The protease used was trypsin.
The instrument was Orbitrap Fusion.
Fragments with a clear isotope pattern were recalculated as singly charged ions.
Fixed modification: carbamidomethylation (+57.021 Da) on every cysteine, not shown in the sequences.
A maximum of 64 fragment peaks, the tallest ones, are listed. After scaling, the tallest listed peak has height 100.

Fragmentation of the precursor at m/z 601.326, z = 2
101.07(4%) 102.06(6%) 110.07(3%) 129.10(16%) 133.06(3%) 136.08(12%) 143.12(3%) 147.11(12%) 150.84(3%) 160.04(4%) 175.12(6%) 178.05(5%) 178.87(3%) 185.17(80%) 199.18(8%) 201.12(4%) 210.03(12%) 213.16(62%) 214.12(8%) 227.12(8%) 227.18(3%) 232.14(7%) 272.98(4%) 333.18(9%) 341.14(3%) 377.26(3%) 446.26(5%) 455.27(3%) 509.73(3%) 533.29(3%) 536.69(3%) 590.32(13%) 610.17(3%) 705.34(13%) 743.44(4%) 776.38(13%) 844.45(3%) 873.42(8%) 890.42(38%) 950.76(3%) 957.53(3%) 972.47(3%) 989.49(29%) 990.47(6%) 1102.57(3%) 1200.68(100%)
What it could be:
1. VLVNADGSLGEK (confidence 99%)
PTMs: none
Molecular formula: C51H88N14O19
Marked peaks: 185.17 [a2], 213.16 [b2], 890.42 [y9], 989.49 [y10], 129.10 [y1-18], 776.38 [y8], 705.34 [y7], 590.32 [y6], 147.11 [y1], 333.18 [y3], 214.12 [internal VN], 102.06 [imm E], 446.26 [y4], 201.12 [internal SL], 533.29 [y5], 1102.57 [y11], 972.47 [y10-17]